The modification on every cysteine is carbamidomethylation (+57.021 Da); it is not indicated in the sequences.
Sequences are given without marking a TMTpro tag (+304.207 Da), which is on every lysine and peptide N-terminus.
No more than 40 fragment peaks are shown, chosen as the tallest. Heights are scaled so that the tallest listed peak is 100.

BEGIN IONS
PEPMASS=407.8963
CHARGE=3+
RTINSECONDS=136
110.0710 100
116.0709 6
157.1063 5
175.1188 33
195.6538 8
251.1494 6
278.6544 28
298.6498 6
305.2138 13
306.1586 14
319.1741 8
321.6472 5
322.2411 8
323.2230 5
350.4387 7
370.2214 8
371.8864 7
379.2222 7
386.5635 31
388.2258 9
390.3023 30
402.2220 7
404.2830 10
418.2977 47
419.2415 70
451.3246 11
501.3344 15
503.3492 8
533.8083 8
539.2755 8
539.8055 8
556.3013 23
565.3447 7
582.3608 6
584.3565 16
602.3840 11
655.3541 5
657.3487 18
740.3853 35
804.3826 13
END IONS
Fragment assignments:
110.0710 H immonium
157.1063 y1-H2O
175.1188 y1
251.1494 internal HL
278.6544 y4 2+
305.2138 cleaved tag
306.1586 y2
386.5635 prec-CH4SO 3+
390.3023 a1
402.2220 b4 2+
418.2977 b1
419.2415 y3
501.3344 b2-CH4SO
539.2755 y4-NH3
556.3013 y4
602.3840 b3-CH4SO
657.3487 y5
740.3853 y6-CH4SO
804.3826 y6
Proposed peptide: IM[Oxidation]THLMR
Reliability: 99%
Other contenders: none
Formula: C46[13C]7H93N13[15N]2O13S2
Precursor mass error: -1.9 ppm
Share of listed intensity explained: 76%
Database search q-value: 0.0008
Source protein: Mitogen-activated protein kinase kinase kinase 7 (MAP3K7, O43318)
Species: Homo sapiens
Precursor neutral mass: 1220.667 Da

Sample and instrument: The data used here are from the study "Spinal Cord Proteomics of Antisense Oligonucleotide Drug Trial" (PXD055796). Species: Homo sapiens. Experimental condition: run type: fraction series; material: spinal cord tissue; extract: high-pH reversed-phase peptide fraction; fraction: 24. The proteins had been digested by trypsin. Instrument: Orbitrap Astral (fragmentation by HCD).